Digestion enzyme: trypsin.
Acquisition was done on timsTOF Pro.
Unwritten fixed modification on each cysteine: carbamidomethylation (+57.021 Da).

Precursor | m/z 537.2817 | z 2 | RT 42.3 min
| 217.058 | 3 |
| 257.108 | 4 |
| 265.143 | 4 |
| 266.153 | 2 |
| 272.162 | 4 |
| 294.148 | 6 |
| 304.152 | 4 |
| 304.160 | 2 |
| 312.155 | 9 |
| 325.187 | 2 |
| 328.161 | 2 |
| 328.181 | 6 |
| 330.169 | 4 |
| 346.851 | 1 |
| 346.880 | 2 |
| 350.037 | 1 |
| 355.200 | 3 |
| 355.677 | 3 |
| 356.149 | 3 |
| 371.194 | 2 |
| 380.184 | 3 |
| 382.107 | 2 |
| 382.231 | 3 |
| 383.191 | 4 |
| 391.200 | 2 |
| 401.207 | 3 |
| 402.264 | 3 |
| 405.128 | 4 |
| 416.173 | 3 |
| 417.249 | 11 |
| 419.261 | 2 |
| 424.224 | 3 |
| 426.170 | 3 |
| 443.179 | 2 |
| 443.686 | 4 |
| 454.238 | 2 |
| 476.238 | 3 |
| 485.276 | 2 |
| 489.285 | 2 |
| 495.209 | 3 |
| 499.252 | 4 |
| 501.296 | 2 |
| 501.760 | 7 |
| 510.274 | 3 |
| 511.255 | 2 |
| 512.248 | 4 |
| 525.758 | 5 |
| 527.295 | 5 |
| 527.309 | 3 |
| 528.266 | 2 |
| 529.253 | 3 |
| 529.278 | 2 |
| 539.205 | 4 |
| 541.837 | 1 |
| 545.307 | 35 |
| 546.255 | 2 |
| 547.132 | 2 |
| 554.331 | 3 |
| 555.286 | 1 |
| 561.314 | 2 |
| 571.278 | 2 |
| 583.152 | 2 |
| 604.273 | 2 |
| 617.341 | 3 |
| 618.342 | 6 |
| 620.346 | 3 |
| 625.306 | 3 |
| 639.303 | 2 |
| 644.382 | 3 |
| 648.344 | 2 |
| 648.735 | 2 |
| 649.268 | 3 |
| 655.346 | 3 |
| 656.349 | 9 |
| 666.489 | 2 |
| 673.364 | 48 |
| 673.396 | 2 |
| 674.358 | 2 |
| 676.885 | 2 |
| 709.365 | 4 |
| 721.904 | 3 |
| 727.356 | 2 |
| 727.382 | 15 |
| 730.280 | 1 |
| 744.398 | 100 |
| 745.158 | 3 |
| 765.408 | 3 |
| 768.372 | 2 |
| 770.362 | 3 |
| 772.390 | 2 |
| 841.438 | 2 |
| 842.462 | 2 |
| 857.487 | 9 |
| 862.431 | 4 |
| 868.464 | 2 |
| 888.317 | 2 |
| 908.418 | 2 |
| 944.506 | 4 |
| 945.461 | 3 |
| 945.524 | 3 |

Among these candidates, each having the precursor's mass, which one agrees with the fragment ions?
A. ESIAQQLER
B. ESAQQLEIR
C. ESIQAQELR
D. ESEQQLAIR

Pick A, ESIAQQLER. Matched b and y ion counts: 10 for A, 4 for B, 7 for C and 2 for D.

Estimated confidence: 0.99
Labelled peaks:
- y2+ +ER, 304.160
- y3+ +L, 417.249
- y4+ +Q, 545.307
- y5+ +Q, 673.364
- y6+ +A, 744.398
- y7+ +I, 857.487
- y8+ +S, 944.506
- b3+ +ESI, 330.169
- b4+ +A, 401.207
- b5+ +Q, 529.253
- y4-H2O+, 527.295
- y5-H2O+, 655.346
- y5-NH3+, 656.349
- y5-H2O++, 328.181
- y6-NH3+, 727.382
- b3-H2O+, 312.155
- b4-H2O+, 383.191
- b5-H2O+, 511.255
- b6-H2O+, 639.303
- int. SIA, 272.162
- int. AQQ, 328.161
- int. QLE, 371.194
- int. QQLE, 499.252